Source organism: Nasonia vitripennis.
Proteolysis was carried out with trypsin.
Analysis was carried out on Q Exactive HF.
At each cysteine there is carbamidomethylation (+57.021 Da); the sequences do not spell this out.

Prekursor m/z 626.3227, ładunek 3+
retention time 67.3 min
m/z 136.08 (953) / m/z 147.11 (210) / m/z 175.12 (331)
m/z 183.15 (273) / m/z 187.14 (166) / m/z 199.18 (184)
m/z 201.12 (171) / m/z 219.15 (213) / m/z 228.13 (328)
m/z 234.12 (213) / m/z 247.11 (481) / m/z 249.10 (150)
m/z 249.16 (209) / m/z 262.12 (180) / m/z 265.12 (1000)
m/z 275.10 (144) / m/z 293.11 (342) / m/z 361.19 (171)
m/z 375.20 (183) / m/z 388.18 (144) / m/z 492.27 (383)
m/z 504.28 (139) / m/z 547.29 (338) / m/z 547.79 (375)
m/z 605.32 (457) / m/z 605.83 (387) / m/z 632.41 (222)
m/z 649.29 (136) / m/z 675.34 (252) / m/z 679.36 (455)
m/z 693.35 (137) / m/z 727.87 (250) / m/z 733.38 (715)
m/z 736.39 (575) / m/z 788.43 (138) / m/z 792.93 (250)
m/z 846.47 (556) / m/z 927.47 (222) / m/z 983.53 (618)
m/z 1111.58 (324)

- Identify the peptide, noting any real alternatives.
    EYLNFVQHIQTTVER	very high

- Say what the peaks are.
  imm. Y = 136.08, y1 = 175.12, int TV = 201.12, int LN = 228.13, int NF-CO = 234.12, int NF = 262.12, a2 = 265.12, b2-H2O = 275.10, b2 = 293.11, int NFV = 361.19, int LNF = 375.20, b3-H2O = 388.18, y8++ = 492.27, y4 = 504.28, y9-H2O++ = 547.29, y9-NH3++ = 547.79, y5 = 605.32, y10++ = 605.83, b5-H2O = 649.29, y11++ = 679.36, y12-NH3++ = 727.87, y6 = 733.38, y12++ = 736.39, y13++ = 792.93, y7 = 846.47, y8 = 983.53, y9 = 1111.58

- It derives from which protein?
  Uncharacterized protein (A0A7M7Q0J5), residues 170 to 184.

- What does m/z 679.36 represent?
  The signal at m/z 679.36 is annotated y11++: the last 11 residues (FVQHIQTTVER), charge 2+.

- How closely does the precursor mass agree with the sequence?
  The m/z should be 626.3232 in theory, so the error is -0.9 ppm.

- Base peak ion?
  mz=265.12; ion=a2; description=the first 2 residues (EY), charge 1+, minus CO